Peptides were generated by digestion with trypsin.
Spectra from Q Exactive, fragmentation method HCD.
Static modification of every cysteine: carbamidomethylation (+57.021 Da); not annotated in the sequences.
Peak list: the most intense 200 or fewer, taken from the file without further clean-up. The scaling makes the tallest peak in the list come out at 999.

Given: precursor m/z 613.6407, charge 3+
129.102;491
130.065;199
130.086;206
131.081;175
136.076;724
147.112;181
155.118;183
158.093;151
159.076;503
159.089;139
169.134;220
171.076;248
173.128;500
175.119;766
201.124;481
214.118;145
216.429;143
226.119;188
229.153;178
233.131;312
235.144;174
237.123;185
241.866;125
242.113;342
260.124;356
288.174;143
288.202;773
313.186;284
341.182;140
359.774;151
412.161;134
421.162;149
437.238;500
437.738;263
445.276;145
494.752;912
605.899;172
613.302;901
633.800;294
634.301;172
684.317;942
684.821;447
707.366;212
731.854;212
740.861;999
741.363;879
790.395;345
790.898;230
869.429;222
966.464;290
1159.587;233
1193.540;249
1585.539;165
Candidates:
1) TGTVLTYDDRNWELR (high, 99%)
Mods: none | Elemental formula: C80H123N23O27 | Calculated monoisotopic mass: 1837.8959 Da | Backbone bonds with an ion: 10 of 14 | Precursor neutral mass: 1837.900 Da
Fragment assignments:
y11²⁺: 740.861
y10²⁺: 684.317
y7²⁺: 494.752
y11²⁺+i: 741.363
y2: 288.202
y1: 175.119
imm(Y): 136.076
b2: 159.076
y6²⁺: 437.238
int. TV-CO: 173.128
int. TV: 201.124
y10²⁺+i: 684.821
b3: 260.124
y12²⁺: 790.395
b3-H2O: 242.113
y9²⁺: 633.800
y6²⁺+i: 437.738
y12²⁺+i: 790.898
y14²⁺: 869.429
y11-H2O²⁺: 731.854
a2: 131.081
y9²⁺+i: 634.301
y1-NH3: 158.093
b4-H2O: 341.182
imm(W): 159.089